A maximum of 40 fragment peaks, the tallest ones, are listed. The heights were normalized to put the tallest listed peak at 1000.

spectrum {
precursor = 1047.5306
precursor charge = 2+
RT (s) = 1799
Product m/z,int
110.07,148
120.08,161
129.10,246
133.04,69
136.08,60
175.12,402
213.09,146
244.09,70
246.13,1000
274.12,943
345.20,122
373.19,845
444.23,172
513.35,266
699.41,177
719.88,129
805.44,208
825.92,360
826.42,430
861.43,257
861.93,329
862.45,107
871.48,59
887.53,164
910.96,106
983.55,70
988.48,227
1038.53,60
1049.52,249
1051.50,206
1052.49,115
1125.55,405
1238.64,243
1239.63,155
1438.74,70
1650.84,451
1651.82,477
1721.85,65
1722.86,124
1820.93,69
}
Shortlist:
- C[Carbamidomethyl]IVAPDTVIHC[Carbamidomethyl]EGEPIKR (0.99)
Molecular formula: C89H148N26O28S2 | Error: +3.3 ppm | Matched intensity: 76% | Bonds covered: 10 of 17 | Source protein: Transitional endoplasmic reticulum ATPase (VCP, P55072) | Protein positions: 174-191 | Stretches of unproven order: C1-I2, P5-D6, T7-V8, C11-E12, G13-E14, P15-K17
Matched peaks: 175.12 is y(1); 513.35 is y(4); 699.41 is y(6); 988.48 is y(8); 1125.55 is y(9); 1238.64 is y(10); 1438.74 is y(12); 719.88 is y(12)++; 1650.84 is y(14); 825.92 is y(14)++; 1721.85 is y(15); 861.43 is y(15)++; 1820.93 is y(16); 910.96 is y(16)++; 274.12 is b(2); 373.19 is b(3); 444.23 is b(4); 133.04 is a(1); 246.13 is a(2); 345.20 is a(3); 1038.53 is prec-H2O++; 213.09 is internal PD; 110.07 is imm(H); 826.42 is y(14)++ isotope; 861.93 is y(15)++ isotope; 1722.86 is y(15) isotope

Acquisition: The sample originates from Homo sapiens. Recorded for this sample: run type: fraction series; strain: HCCLM3; material: cells; health: hepatocellular carcinoma; method: Q Exactive, data-dependent LC-MS/MS. Fragmented by HCD.